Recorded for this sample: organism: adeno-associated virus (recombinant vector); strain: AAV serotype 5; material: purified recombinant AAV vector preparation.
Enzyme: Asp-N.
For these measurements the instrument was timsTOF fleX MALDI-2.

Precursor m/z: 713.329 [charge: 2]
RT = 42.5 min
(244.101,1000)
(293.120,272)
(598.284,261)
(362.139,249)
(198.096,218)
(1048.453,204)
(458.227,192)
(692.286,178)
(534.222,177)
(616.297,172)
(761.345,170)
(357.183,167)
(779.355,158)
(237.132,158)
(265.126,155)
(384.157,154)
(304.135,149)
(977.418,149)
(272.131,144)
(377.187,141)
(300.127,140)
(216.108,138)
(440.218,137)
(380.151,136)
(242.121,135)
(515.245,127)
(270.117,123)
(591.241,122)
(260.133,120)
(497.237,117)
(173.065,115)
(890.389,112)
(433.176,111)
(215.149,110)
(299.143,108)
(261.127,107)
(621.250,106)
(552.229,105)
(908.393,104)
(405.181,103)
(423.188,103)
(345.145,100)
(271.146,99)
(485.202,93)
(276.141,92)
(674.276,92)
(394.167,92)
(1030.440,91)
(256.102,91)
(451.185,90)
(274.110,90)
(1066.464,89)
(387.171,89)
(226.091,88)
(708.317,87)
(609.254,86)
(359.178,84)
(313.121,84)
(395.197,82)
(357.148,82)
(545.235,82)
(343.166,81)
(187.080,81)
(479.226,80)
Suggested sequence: DGALTGTYESAVGNA
Match confidence: almost certain, 99%
Alternative assignments: nothing close
Mods: none
Formula: C59H92N16O25
Bond coverage: 7 of 14
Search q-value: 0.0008
Precursor neutral mass: 1424.643 Da
Peptide ends: one end was not made by the enzyme
Order not shown by the fragments: D1-L4, S10-A11, V12-A15
Identified fragments:
| m/z | ion |
|---|---|
| 357.183 | b4 |
| 458.227 | b5 +T |
| 515.245 | b6 +G |
| 616.297 | b7 +T |
| 779.355 | b8 +Y |
| 908.393 | b9 +E |
| 1066.464 | b11 +SA |
| 343.166 | y4-NH3 |
| 440.218 | b5-H2O |
| 497.237 | b6-H2O |
| 598.284 | b7-H2O |
| 761.345 | b8-H2O |
| 890.389 | b9-H2O |
| 977.418 | b10-H2O |
| 1048.453 | b11-H2O |
| 423.188 | internal-TGTY |
| 451.185 | internal-GTYE |